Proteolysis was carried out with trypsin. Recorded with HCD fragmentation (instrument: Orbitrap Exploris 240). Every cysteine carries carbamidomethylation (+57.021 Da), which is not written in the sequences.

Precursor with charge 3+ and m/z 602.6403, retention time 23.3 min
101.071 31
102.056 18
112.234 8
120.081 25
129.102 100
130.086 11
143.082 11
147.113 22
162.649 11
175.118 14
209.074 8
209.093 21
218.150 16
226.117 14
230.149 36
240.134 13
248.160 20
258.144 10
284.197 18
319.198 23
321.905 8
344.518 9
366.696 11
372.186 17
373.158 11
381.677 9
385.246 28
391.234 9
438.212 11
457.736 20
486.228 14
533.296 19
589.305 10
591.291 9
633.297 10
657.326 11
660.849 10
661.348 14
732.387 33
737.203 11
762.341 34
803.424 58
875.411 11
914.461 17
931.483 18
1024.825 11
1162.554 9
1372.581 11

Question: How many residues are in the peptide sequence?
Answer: It has 15 residues.

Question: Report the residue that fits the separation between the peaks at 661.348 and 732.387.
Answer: Here the gap is 71.039, a match for alanine (A) with its residue mass of 71.037.

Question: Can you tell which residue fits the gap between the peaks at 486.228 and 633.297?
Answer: Delta = 147.069; match: phenylalanine (F) (residue mass 147.068).

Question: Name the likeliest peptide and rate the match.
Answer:
  NKENFELQAAQEKEK, probability 99%

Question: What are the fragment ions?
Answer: 101.071 = imm. Q; 102.056 = imm. E; 120.081 = imm. F; 129.102 = y(1)-H2O+; 130.086 = y(1)-NH3+; 143.082 = int(AA); 147.113 = y(1)+; 226.117 = b(2)-NH3+; 258.144 = y(2)-H2O+; 366.696 = y(6)++; 372.186 = b(3)+; 373.158 = b(6)-NH3++; 381.677 = b(6)++; 438.212 = b(7)++; 457.736 = y(8)-NH3++; 486.228 = b(4)+; 533.296 = y(4)+; 633.297 = b(5)+; 660.849 = y(11)++; 661.348 = y(5)+; 732.387 = y(6)+; 762.341 = b(6)+; 803.424 = y(7)+; 914.461 = y(8)-NH3+; 931.483 = y(8)+

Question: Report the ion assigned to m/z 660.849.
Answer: That peak, m/z 660.849, is y(11)++: the last 11 residues (FELQAAQEKEK), charge 2+.